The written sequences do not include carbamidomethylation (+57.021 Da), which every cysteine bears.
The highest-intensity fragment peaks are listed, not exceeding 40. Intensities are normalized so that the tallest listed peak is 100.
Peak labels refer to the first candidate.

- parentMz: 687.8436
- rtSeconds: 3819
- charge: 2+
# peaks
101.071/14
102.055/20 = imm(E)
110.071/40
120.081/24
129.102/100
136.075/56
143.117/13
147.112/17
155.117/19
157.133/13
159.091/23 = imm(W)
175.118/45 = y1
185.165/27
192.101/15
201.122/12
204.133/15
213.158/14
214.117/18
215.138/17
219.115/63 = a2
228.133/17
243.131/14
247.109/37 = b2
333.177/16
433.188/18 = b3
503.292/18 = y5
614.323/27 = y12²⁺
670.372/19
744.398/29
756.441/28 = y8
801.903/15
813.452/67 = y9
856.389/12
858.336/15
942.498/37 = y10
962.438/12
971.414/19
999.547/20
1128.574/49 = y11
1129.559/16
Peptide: M[Oxidation]VWEGPGVVASAR
Probability correct: 0.99
Mods: oxidation on M1
Molecular formula: C60H95N17O18S
Calculated monoisotopic mass: 1373.6762 Da
Precursor error: -2.6 ppm
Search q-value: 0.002
Source protein: Nucleoside diphosphate kinase (Mp_5g03780, A0AAF6BEN1)
Residues: 163-175
Species: Marchantia polymorpha
Precursor neutral mass: 1373.673 Da
Residues the ladder does not order: P6-V8, V9-A12

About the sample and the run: The sample derives from Marchantia polymorpha. Recorded for this sample: run type: fraction series; material: thallus with rhizoids; pooled conditions: Tak-1, Tak-2, Mpfer-1, Mpmri-1; extract: strong cation exchange fractionation; fraction: SCX fraction 8. Peptides were generated by digestion with trypsin. The instrument was Q Exactive Plus, and the fragmentation method was HCD.